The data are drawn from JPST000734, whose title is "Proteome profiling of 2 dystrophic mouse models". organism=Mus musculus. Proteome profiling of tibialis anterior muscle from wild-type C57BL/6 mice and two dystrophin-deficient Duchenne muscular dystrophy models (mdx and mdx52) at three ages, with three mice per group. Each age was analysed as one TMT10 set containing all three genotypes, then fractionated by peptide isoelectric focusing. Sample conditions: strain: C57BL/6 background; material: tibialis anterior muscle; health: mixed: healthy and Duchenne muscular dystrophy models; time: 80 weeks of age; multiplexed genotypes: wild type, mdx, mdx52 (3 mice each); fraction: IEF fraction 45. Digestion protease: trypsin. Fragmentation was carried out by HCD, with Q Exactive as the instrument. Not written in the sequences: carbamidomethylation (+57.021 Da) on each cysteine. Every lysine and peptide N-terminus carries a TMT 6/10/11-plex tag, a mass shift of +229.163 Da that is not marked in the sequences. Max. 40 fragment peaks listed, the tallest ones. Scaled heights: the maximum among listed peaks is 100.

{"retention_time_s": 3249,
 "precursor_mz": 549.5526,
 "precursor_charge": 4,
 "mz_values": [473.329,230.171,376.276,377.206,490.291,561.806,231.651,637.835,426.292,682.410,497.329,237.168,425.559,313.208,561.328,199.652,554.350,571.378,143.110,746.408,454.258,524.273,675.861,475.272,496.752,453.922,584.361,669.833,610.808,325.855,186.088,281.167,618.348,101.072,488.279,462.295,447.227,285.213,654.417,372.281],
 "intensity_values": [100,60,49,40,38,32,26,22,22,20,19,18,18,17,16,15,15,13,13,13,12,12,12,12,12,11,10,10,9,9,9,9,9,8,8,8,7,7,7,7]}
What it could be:
#1 M(+15.99)IAGQVLDINLAAEPK plus a calcium ion in place of two protons (+37.947 Da), site not determined - strong
Source protein: Heterogeneous nuclear ribonucleoproteins C1/C2 (Hnrnpc, Q9Z204)
Residues: 74-89
Taxon: Mus musculus
Measured neutral mass: 2194.181 Da
Fragment assignments: 376.276 = y1, 473.329 = y2, 237.168 = y2++, 675.861 = y10++, 377.206 = b1, 490.291 = b2, 561.328 = b3, 618.348 = b4, 746.408 = b5, 584.361 = y3-H2O, 610.808 = y9-NH3++, 426.292 = b2-CH4SO, 497.329 = b3-CH4SO, 554.350 = b4-CH4SO, 682.410 = b5-CH4SO, 462.295 = a2, 186.088 = GQ internal, 101.072 = imm Q, 230.171 = tag ion